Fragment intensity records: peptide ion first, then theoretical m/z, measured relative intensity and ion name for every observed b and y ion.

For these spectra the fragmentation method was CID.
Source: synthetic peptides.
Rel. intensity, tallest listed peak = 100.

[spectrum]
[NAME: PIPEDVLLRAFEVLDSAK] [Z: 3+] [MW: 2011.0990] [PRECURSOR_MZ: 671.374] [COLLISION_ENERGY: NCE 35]
ProductMz|I|annotation
211.144|2|b2
305.182|1|y3
308.197|1|b3
381.206|1|y7^2
420.209|1|y4
437.239|1|b4
517.306|1|b9^2
533.293|1|y5
552.266|1|b5
552.824|1|b10^2
568.309|1|y10^2
624.851|1|y11^2
626.358|1|b11^2
632.361|1|y6
651.335|1|b6
681.393|1|y12^2
690.880|1|b12^2
730.927|1|y13^2
740.414|1|b13^2
761.404|1|y7
764.419|1|b7
788.441|1|y14^2
796.956|1|b14^2
852.962|1|y15^2
877.503|1|b8
897.985|1|b16^2
901.488|100|y16^2
908.472|1|y8
958.030|1|y17^2
979.509|1|y9
1033.604|1|b9
1104.641|1|b10
1248.695|1|y11
1380.752|1|b12
1479.821|1|b13

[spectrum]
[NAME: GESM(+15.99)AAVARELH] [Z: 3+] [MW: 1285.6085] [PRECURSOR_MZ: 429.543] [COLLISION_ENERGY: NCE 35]
ProductMz|I|annotation
135.084|1|y2^2
156.077|2|y1
187.071|8|b2
269.161|2|y2
274.103|1|b3
277.656|1|y4^2
313.174|1|y5^2
362.709|4|y6^2
398.203|4|y3
398.227|4|y7^2
421.139|1|b4
433.746|7|y8^2
445.213|1|b9^2
492.176|1|b5
507.263|8|y9^2
509.735|1|b10^2
550.779|100|y10^2
554.305|1|y4
563.213|1|b6
566.277|1|b11^2
615.301|1|y11^2
625.342|1|y5
662.281|1|b7
724.410|1|y6
733.319|1|b8
795.447|1|y7
866.484|1|y8
889.420|1|b9
1018.462|1|b10

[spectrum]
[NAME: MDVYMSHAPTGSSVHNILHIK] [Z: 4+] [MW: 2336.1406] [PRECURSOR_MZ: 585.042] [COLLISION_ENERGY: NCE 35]
ProductMz|I|annotation
170.785|1|y4^3
199.132|1|y3^2
246.494|1|y6^3
247.075|10|b2
255.674|1|y4^2
260.197|1|y2
292.180|1|y7^3
312.216|1|y5^2
325.203|1|y8^3
346.143|7|b3
354.214|1|y9^3
369.237|1|y6^2
383.224|1|y10^3
397.256|1|y3
402.231|1|y11^3
432.673|3|b7^2
435.914|1|y12^3
437.767|3|y7^2
468.191|5|b8^2
468.265|5|y13^3
487.301|1|y8^2
491.944|3|y14^3
509.206|2|b4
510.340|2|y4
516.718|1|b9^2
530.817|1|y9^2
534.234|1|b15^3
537.630|4|y15^3
566.641|6|y16^3
567.241|14|b10^2
572.249|1|b16^3
574.333|1|y10^2
595.752|1|b11^2
602.844|1|y11^2
610.321|19|y17^3
623.424|1|y5
639.268|1|b12^2
640.247|1|b5
647.638|1|b18^3
653.367|3|y12^2
682.784|1|b13^2
693.324|3|b19^3
697.698|93|y19^3
701.894|17|y13^2
727.279|1|b6
731.019|4|b20^3
732.318|1|b14^2
736.041|100|y20^3
737.412|8|y14^2
737.467|8|y6
805.942|1|y15^2
849.458|3|y16^2
864.338|1|b7
874.526|1|y7
914.978|1|y17^2
935.375|1|b8
973.594|1|y8
996.510|1|y18^2
1032.428|1|b9
1060.626|1|y9
1190.497|1|b11
1364.561|1|b13
1402.780|1|y13

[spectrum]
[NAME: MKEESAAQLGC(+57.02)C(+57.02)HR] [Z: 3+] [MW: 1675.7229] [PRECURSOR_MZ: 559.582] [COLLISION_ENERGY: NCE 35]
ProductMz|I|annotation
156.593|1|y2^2
175.119|2|y1
195.096|1|b3^2
236.608|1|y3^2
260.143|8|b2
303.134|1|b5^2
312.178|2|y2
316.623|1|y4^2
345.134|5|y5^2
374.171|1|b7^2
389.185|5|b3
401.676|6|y6^2
438.200|4|b8^2
465.705|3|y7^2
472.209|10|y3
494.742|3|b9^2
501.224|6|y8^2
518.228|4|b4
536.742|4|y9^2
580.258|10|y10^2
603.268|1|b11^2
605.260|1|b5
632.239|7|y4
644.780|19|y11^2
676.297|2|b6
683.283|2|b12^2
689.261|29|y5
709.301|100|y12^2
747.334|4|b7
751.813|3|b13^2
773.348|21|y13^2
802.345|12|y6
875.393|7|b8
930.403|2|y7
988.477|1|b9
1001.440|1|y8
1045.498|1|b10
1072.478|1|y9
1159.510|1|y10
1205.529|1|b11

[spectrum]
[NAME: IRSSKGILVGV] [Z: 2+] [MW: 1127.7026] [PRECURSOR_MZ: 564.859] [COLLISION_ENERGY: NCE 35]
ProductMz|I|annotation
175.108|2|y2
270.192|7|b2
274.176|8|y3
286.679|1|b5^2
315.190|1|b6^2
343.234|2|y7^2
371.732|10|b7^2
387.260|5|y4
428.274|28|b8^2
430.266|1|y9^2
444.257|5|b4
477.808|100|b9^2
500.344|1|y5
506.319|12|b10^2
508.317|1|y10^2
557.366|1|y6
572.352|23|b5
629.373|7|b6
685.461|7|y7
742.457|40|b7
772.493|1|y8
855.541|36|b8
859.525|4|y9
954.609|4|b9
1011.631|1|b10
1015.626|1|y10

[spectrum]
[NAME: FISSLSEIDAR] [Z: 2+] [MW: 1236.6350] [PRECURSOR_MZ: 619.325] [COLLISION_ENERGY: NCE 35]
ProductMz|I|annotation
175.119|1|y1
246.156|13|y2
261.160|21|b2
302.158|1|y5^2
348.192|6|b3
361.183|11|y3
402.217|1|y7^2
435.224|5|b4
445.733|1|y8^2
474.267|13|y4
489.249|6|y9^2
548.308|19|b5
603.310|16|y5
635.340|3|b6
690.342|79|y6
764.383|4|b7
803.426|12|y7
877.467|5|b8
890.458|14|y8
977.490|100|y9
992.494|10|b9
1063.531|1|b10
1090.574|1|y10